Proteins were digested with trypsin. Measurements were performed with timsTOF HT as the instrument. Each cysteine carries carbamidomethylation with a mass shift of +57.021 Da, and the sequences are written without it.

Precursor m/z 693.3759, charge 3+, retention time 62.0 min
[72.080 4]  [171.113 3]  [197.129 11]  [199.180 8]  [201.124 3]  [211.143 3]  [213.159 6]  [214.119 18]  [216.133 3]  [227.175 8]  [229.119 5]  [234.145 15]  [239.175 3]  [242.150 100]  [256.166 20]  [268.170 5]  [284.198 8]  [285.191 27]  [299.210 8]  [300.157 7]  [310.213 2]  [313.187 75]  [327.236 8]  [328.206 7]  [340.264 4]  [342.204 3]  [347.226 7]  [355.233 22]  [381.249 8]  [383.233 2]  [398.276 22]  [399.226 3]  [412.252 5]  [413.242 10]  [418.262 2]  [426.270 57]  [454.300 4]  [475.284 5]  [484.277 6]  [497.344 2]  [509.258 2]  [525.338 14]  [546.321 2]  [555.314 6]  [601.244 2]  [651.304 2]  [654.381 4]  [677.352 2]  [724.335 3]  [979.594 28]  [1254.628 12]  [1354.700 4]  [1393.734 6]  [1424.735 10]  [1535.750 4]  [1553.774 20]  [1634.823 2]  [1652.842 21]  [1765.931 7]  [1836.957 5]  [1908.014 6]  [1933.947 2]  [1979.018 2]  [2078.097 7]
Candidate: VAAALVEAVN[Deamidated]HIDDIAGALSK, highly likely
Modifications: deamidation on N10
Calculated mass: 2077.1055 Da
Matched intensity: 77%
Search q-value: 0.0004
Observed mass: 2077.106 Da
Stretches of unproven order: N10-I15, S20-K21
Fragment ions: 72.080 imm(V), 171.113 b2, 201.124 y4-NH3 2+, 213.159 internal LV, 214.119 internal AAA, 216.133 y2-H2O, 229.119 internal VE, 234.145 y2, 242.150 b3, 256.166 internal AAL, 284.198 internal ALV, 285.191 a4, 300.157 internal VEA, 313.187 b4, 342.204 internal LVE, 347.226 y3, 355.233 internal AALV, 398.276 a5, 399.226 internal VEAV, 418.262 y4, 426.270 b5, 475.284 y5, 497.344 a6, 525.338 b6, 546.321 y6, 654.381 b7, 677.352 y13 2+, 1254.628 y12, 1424.735 y14, 1535.750 y15-H2O, 1553.774 y15, 1634.823 y16-H2O, 1652.842 y16, 1765.931 y17, 1836.957 y18, 1908.014 y19, 1979.018 y20, 2078.097 precursor